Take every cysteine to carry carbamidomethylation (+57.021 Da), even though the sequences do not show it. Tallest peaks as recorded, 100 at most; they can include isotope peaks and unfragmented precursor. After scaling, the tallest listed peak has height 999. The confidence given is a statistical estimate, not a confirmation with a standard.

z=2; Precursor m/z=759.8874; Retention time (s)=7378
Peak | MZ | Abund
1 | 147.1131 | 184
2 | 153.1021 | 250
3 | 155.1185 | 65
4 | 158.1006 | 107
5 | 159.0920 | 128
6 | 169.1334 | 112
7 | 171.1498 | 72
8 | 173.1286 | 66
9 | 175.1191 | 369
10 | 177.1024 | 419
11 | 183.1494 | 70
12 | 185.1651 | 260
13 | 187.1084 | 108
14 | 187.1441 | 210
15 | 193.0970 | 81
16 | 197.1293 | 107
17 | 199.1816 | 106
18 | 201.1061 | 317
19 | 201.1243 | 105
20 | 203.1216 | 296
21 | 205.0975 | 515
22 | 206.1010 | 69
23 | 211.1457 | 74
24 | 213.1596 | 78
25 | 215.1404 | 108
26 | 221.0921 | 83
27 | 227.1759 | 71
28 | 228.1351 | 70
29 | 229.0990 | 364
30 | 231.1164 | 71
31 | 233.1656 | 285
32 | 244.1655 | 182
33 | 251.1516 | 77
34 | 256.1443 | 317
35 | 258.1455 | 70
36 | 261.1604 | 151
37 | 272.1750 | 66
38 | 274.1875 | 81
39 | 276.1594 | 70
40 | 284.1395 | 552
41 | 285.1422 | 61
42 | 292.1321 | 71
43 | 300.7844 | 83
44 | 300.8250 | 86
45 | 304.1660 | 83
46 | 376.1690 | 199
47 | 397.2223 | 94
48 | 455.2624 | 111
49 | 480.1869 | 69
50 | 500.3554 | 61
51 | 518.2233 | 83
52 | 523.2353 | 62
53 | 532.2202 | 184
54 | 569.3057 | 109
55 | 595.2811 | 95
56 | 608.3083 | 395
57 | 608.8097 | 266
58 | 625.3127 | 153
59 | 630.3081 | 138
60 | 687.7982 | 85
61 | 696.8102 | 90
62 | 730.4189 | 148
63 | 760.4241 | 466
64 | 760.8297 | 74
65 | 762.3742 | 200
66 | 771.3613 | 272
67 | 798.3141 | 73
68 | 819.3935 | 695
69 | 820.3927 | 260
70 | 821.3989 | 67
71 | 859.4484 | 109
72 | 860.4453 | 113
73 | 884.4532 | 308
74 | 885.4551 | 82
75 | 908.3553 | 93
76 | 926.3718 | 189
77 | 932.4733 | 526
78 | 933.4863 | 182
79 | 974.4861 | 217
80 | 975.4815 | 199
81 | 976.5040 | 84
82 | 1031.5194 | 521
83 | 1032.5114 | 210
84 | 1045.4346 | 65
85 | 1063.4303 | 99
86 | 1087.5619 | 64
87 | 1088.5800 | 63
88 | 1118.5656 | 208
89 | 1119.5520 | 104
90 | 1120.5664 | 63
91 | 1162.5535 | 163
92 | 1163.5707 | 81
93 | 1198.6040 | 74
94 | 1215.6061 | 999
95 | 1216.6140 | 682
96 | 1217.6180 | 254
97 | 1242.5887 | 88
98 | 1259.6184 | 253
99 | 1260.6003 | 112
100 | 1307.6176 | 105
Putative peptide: GFVPWLGHTMAFR
Assignment confidence: 99%
Runners-up: none in contention
PTMs: none | Formula: C73H103N19O15S | Precursor mass error: +0.0 ppm | Backbone bonds with an ion: 8 of 12
Peak assignments:
y1+: 175.1191
y5+: 625.3127
y6+: 762.3742
y7+: 819.3935
y8+: 932.4733
y9+: 1118.5656
y10+: 1215.6061
y10++: 608.3083
b2+: 205.0975
b3+: 304.1660
a2+: 177.1024
int PWL: 397.2223
immonium W: 159.0920
b2+ M+1: 206.1010
y10++ M+1: 608.8097
y7+ M+1: 820.3927
y7+ M+2: 821.3989
y10+ M+1: 1216.6140
y10+ M+2: 1217.6180

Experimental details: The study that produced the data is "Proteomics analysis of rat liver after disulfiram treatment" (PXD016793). The biological material was derived from Rattus norvegicus. Proteins were proteolysed with trypsin. Note that the data were acquired on Q Exactive with HCD fragmentation.